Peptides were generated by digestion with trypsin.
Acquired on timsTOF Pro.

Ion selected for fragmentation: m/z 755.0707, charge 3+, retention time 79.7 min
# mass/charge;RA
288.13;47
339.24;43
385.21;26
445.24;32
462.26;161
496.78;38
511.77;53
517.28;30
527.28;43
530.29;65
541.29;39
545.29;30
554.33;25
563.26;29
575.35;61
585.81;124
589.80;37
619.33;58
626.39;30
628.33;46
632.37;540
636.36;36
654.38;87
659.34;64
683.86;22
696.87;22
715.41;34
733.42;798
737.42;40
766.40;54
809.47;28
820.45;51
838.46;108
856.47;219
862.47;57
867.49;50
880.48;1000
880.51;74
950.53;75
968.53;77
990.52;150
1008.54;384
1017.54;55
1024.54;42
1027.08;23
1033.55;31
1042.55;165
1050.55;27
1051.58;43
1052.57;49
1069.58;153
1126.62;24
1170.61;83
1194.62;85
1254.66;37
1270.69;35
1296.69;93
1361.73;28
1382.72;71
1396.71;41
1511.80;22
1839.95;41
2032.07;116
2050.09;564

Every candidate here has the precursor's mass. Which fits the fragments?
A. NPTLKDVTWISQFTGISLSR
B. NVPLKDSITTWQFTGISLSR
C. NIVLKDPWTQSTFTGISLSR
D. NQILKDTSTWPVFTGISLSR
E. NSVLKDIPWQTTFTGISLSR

Best fit: B
Per candidate, the matched b and y ions number 8 for A, 14 for B, 5 for C, 5 for D and 8 for E.

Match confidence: 0.99
Labelled peaks: y4 (462.26); y5 (575.35); y6 (632.37); y7 (733.42); y8 (880.48); y9 (1008.54); y10 (1194.62); y12 (1396.71); y16 (1839.95); y18 (2050.09); b8 (867.49); b9 (968.53); b10 (1069.58); b11++ (628.33); y4-NH3 (445.24); y7-H2O (715.41); y8-H2O (862.47); y18-H2O (2032.07); b9-H2O (950.53); b10-H2O (1051.58); b11-H2O++ (619.33); TW internal (288.13); PLKDS internal (541.29); TWQF internal (563.26); PLKDSI internal (654.38); b10-H2O 13C (1052.57)